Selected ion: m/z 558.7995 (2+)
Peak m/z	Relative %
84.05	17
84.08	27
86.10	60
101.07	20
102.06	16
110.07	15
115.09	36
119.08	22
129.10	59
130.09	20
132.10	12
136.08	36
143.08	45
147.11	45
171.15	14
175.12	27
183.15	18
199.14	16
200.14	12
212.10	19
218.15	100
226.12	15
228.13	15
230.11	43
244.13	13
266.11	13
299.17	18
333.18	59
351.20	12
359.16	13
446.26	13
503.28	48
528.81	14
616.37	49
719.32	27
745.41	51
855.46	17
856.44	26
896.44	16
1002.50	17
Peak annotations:
  147.11 y1 +K
  218.15 y2 +A
  333.18 y3 +N(deam)
  446.26 y4 +L
  503.28 y5 +G
  616.37 y6 +L
  745.41 y7 +E
  143.08 b2 +AA
  244.13 b3 +T
  129.10 y1-H2O
  130.09 y1-NH3
  200.14 y2-H2O
  855.46 y8-H2O
  856.44 y8-NH3
  226.12 b3-H2O
  115.09 a2
  212.10 int TQ-H2O
  230.11 int TQ
  359.16 int TQE
  84.05 immonium E-H2O
  84.08 immonium K-NH3
  86.10 immonium L/I
  101.07 immonium Q
  102.06 immonium E
Top candidate: AATQELGLN(deam)AK (firm, 99%)
Mods: deamidation on N9
Elemental formula: C47H81N13O18
Theoretical neutral mass: 1115.5823 Da
Precursor error: +2.0 ppm
Share of listed intensity explained: 74%
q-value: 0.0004
Species: Sordaria macrospora
Observed mass: 1115.584 Da

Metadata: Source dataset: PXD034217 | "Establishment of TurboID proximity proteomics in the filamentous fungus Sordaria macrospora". Organism: Sordaria macrospora. The sample: material: mycelium; medium: Sordaria Westergaard's medium with 50 nM biotin and 40 mg/L arginine; time: 4 days growth; treatment: biotin boost 10 µM, 30 min; extract: biotin affinity purification (Strep-Tactin). Enzymatic digestion was performed using trypsin. The spectra were recorded on Q Exactive HF. Processing: isotope clusters collapsed and converted to charge 1; other peaks left as measured.